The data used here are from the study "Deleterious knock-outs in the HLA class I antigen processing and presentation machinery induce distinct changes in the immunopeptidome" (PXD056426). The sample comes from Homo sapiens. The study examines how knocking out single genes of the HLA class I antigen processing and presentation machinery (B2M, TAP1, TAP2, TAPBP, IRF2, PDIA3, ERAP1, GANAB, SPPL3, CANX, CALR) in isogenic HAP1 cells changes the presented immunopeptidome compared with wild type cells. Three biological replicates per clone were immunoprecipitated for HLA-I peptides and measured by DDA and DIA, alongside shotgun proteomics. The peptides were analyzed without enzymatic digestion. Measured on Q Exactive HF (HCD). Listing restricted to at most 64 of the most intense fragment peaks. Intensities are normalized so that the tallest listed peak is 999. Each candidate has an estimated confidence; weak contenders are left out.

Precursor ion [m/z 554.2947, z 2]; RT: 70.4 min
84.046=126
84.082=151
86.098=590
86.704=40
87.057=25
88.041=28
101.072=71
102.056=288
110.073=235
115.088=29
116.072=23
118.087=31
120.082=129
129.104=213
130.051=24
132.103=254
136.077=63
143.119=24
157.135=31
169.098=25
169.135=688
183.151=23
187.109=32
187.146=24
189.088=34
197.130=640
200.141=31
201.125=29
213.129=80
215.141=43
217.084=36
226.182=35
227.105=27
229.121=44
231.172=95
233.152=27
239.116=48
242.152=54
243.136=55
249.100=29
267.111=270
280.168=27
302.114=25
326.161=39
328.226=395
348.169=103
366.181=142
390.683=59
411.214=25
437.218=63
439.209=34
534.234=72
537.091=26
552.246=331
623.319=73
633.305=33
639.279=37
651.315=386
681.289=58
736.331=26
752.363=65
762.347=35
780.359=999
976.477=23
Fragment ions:
  84.046 imm. E-H2O
  86.098 imm. L/I
  88.041 imm. D
  102.056 imm. E
  110.073 imm. H
  132.103 y1
  169.135 internal PV-CO
  197.130 internal PV
  201.125 internal EV-CO
  227.105 internal EP
  229.121 internal EV
  231.172 y2
  239.116 a2
  249.100 b2-H2O
  267.111 b2
  326.161 b6++
  328.226 y3
  348.169 b3-H2O
  366.181 b3
  390.683 b7++
  437.218 b4
  439.209 b8++
  534.234 b5-H2O
  552.246 b5
  623.319 a6
  633.305 b6-H2O
  651.315 b6
  752.363 a7
  762.347 b7-H2O
  780.359 b7
  976.477 b9
Best match: HEVADVEPVL [secure, 99%]
Mods: none | Bond coverage: 8 of 9 | Protein: Tubulin-specific chaperone D (TBCD, Q9BTW9) | Location: 124-133 | Observed mass: 1106.575 Da